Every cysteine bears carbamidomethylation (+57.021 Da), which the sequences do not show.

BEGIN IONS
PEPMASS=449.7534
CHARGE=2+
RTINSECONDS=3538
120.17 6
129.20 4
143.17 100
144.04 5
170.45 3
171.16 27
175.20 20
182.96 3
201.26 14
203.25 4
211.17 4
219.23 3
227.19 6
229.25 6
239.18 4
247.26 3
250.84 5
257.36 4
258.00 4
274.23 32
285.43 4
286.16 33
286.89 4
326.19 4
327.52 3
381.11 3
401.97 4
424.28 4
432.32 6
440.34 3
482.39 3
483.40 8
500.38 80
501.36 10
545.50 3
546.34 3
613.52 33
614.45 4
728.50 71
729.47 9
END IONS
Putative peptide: GIDLPEVR (99%)
Elemental formula: C39H67N11O13 | Calculated monoisotopic mass: 897.4920 Da | Precursor mass error: +0.3 ppm | Backbone bonds with an ion: 5 of 7 | Source protein: RNA helicase (DR_0335, Q9RXH8) | Protein positions: 352-359 | Precursor neutral mass: 897.492 Da | Order not fixed by the main ion series: G1-I2, P5-E6
Ion assignments: 143.17 a2; 171.16 b2; 175.20 y1; 250.84 y4++; 274.23 y2; 286.16 b3; 482.39 y4-H2O; 483.40 y4-NH3; 500.38 y4; 501.36 y4 13C; 613.52 y5; 614.45 y5 13C; 728.50 y6; 729.47 y6 13C

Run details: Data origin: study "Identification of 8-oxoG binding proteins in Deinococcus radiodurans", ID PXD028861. This sample is of Deinococcus radiodurans R1 = ATCC 13939 = DSM 20539 origin. Protein digestion was performed with trypsin. Fragmentation: HCD. Fragment tolerance: 0.5 m/z.